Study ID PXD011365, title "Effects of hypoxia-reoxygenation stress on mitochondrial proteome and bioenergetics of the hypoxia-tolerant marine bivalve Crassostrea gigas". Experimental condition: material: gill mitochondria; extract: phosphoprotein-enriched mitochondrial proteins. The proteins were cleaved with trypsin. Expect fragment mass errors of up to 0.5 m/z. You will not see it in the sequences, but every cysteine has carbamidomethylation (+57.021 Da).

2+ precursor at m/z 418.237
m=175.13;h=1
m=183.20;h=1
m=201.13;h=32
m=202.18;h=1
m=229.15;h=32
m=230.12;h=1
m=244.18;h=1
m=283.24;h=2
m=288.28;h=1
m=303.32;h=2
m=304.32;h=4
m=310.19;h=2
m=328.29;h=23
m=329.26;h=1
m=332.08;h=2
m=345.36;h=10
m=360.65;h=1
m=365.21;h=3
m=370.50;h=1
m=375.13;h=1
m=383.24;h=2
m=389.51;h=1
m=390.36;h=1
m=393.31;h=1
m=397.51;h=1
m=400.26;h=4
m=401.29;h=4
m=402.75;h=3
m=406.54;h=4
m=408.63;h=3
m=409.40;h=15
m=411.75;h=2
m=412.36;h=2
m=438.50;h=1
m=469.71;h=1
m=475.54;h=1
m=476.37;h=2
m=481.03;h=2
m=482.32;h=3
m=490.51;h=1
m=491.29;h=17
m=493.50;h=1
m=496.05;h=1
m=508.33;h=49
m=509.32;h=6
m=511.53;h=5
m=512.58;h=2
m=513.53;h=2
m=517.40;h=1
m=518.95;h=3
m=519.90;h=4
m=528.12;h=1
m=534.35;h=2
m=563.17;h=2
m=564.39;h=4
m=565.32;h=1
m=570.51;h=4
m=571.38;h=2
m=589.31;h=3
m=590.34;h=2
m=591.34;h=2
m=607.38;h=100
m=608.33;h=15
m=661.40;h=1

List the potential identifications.
DIVYGLR
Estimated confidence: 0.99
Alternatives: none found

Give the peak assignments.
201.13 -> a(2), 229.15 -> b(2), 304.32 -> y(5)^2, 328.29 -> b(3), 345.36 -> y(3), 409.40 -> precursor-H2O^2, 491.29 -> b(4), 508.33 -> y(4), 509.32 -> y(4)+i, 607.38 -> y(5), 608.33 -> y(5)+i

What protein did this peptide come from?
F-actin-capping protein subunit beta (A0A8W8KF29), residues 238 to 244 (other genes whose proteins hold it: 5).

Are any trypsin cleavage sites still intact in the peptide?
None were missed.

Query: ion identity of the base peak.
The ion y(5) accounts for m/z 607.38: the last 5 residues (VYGLR), charge 1+.